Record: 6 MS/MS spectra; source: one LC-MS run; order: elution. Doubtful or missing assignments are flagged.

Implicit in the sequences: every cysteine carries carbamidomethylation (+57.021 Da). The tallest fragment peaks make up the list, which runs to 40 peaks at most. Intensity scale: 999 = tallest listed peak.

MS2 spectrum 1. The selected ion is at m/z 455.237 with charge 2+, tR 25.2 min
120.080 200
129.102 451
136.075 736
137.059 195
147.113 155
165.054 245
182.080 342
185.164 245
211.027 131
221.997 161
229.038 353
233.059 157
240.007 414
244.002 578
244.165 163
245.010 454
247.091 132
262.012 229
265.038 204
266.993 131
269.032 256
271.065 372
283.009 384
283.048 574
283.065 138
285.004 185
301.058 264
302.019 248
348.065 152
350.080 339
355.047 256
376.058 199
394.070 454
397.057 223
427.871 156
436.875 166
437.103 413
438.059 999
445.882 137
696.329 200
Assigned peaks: y1 +Y (182.080), imm. Y (136.075)
Sequences that fit: {"KNPVTSTY": "about even, 45%"}
Neutral mass: 908.459 Da

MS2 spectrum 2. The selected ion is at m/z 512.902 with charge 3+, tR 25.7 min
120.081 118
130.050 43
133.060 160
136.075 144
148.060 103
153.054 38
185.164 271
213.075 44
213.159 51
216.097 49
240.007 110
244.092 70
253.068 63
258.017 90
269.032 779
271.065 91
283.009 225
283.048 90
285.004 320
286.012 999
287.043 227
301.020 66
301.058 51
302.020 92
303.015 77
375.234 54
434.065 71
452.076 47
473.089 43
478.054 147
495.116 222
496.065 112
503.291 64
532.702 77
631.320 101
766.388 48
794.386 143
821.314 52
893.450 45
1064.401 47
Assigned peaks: y1 +E (148.060), b2 +VI (213.159), y1-H2O (130.050), a2 (185.164)
Sequences that fit: {"VINETSQHHDDLE": "about even, 45%"}
Neutral mass: 1535.684 Da

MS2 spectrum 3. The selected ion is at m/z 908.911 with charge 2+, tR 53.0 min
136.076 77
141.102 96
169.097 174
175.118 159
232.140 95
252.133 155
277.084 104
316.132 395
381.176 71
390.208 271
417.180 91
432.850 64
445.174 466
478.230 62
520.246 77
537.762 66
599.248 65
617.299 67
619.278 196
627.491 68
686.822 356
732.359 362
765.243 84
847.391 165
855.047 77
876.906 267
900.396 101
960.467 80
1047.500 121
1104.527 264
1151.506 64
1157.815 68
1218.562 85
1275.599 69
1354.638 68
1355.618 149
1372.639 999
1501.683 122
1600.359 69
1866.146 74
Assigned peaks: y1 +R (175.118), y2 +G (232.140), y4 +SA (390.208), y7 +GGD (619.278), y8 +L (732.359), y9 +D (847.391), y10 +L (960.467), y11 +S (1047.500), y12 +G (1104.527), y13 +N (1218.562), y14 +G (1275.599), y15 +P (1372.639), y15^2 (686.822), y16 +E (1501.683), b2 +PA (169.097), b3 +M[Oxidation] (316.132), b4 +E (445.174), b6 +PG (599.248), y15-H2O (1354.638), y15-NH3 (1355.618), b3-CH4SO (252.133), b4-CH4SO (381.176), b5-CH4SO (478.230), a2 (141.102), a4 (417.180), p-CH4SO^2 (876.906), p-NH3^2 (900.396), int M[Oxidation]E (277.084)
Sequences that fit: {"PAM[Oxidation]EPGNGSLDLGGDSAGR": "almost certain, 99%"}
Theoretical neutral mass: 1815.8057 Da | Cleavages seen: 14 of 18 | Neutral mass: 1815.807 Da

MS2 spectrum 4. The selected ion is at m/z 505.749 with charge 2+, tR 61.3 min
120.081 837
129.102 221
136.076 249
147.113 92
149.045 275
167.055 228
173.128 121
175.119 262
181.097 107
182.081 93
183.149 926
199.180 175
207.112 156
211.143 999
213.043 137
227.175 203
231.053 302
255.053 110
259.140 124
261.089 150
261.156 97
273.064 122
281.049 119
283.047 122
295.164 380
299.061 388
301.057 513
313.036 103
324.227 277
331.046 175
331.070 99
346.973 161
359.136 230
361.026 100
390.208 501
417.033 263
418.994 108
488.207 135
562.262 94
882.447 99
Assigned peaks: y1 +K (147.113), y2 +N (261.156), y4 +DW (562.262), y1-H2O (129.102), a2 (207.112), imm. F (120.081)
Sequences that fit: {"FSTIDWNK": "about even, 55%"}
Neutral mass: 1009.483 Da

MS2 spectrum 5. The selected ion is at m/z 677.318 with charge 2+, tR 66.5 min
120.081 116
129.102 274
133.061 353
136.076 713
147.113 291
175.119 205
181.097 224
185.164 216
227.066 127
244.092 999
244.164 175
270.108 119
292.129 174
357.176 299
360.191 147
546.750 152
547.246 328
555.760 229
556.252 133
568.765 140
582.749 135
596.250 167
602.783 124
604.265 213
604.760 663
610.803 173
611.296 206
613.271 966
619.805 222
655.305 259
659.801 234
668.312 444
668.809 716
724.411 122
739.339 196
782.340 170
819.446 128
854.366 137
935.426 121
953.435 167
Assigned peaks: y1 +K (147.113), y11^2 (619.805), b2 +DQ (244.092), b3 +I (357.176), y1-H2O (129.102), y11-H2O^2 (610.803), y11-NH3^2 (611.296), b2-NH3 (227.066), p-H2O^2 (668.312), p-NH3^2 (668.809)
Sequences that fit: {"DQIVDLTVGNNK plus a calcium ion in place of two protons (+37.947 Da), site not determined": "less likely, 30%"}
Neutral mass: 1352.621 Da

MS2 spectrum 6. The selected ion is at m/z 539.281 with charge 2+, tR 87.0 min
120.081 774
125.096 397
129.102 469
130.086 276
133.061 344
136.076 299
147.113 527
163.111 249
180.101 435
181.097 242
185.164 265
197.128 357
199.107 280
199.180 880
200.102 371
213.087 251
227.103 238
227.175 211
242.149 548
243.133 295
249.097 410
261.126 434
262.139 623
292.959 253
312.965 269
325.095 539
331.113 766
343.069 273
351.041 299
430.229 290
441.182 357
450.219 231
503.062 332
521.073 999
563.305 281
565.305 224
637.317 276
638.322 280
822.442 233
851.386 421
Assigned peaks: y1 +K (147.113), y7 (851.386), b2 +LL (227.175), y1-H2O (129.102), y1-NH3 (130.086), a2 (199.180)
Sequences that fit: {"LLNTTCDLK": "less likely, 20%", "LINTTCDLK": "less likely, 20%"}
The I/L forms fit the peaks equally well.
Neutral mass: 1076.547 Da

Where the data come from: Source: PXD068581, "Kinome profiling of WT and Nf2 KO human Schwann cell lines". The sample was sourced from Homo sapiens. Experimental condition: strain: hTERT ipn02.3 2lambda Schwann cell line; material: cultured Schwann cells; genotype: NF2 knockout; clone: NF2 knockout clone 3; medium: DMEM with 10% fetal bovine serum; extract: multiplexed kinase inhibitor bead (MIB) enrichment. Cleavage enzyme: trypsin. Which instrument and fragmentation? Q Exactive HF and HCD.